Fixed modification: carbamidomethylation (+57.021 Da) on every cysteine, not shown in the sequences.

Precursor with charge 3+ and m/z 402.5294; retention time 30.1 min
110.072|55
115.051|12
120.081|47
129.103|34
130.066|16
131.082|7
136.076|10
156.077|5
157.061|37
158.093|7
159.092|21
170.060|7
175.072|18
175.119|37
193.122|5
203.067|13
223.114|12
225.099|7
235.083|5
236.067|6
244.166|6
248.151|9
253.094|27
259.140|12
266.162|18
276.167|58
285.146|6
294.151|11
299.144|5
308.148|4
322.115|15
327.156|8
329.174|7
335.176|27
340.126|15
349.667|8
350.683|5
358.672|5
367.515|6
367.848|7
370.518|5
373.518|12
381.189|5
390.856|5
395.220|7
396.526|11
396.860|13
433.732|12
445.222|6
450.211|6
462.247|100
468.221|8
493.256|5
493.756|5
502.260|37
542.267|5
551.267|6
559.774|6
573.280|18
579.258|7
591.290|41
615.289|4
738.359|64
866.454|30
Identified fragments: H immonium (110.072), F immonium (120.081), y1-NH3 (158.093), W immonium (159.092), a2 (175.072), y1 (175.119), b2 (203.067), y3-NH3++ (223.114), internal-DH-CO (225.099), internal-DH (253.094), y2-NH3 (259.140), internal-HK (266.162), y2 (276.167), b5-H2O++ (299.144), b5++ (308.148), b3-H2O (322.115), y7+++ (335.176), b3 (340.126), y8+++ (373.518), internal-DHK (381.189), precursor-H2O+++ (396.526), precursor-H2O+++ M+1 (396.860), y6++ (433.732), y3-NH3 (445.222), b4-H2O (450.211), y3 (462.247), b4 (468.221), y7-H2O++ (493.256), y7-H2O++ M+1 (493.756), y7++ (502.260), y8++ (559.774), y4-H2O (573.280), y4 (591.290), b5 (615.289), y5 (738.359), y6 (866.454)
Leading candidate: SDHKFEWTR
Estimated confidence: very strong
Competing matches: none found
PTMs: none; Error: +3.2 ppm; Share of listed intensity explained: 75%; Protein match: Small RNA 2'-O-methyltransferase (HENMT1, Q5T8I9); Protein positions: 179-187; Species: Homo sapiens

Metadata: The analysed material came from Homo sapiens. The technique used to fragment the peptides was HCD.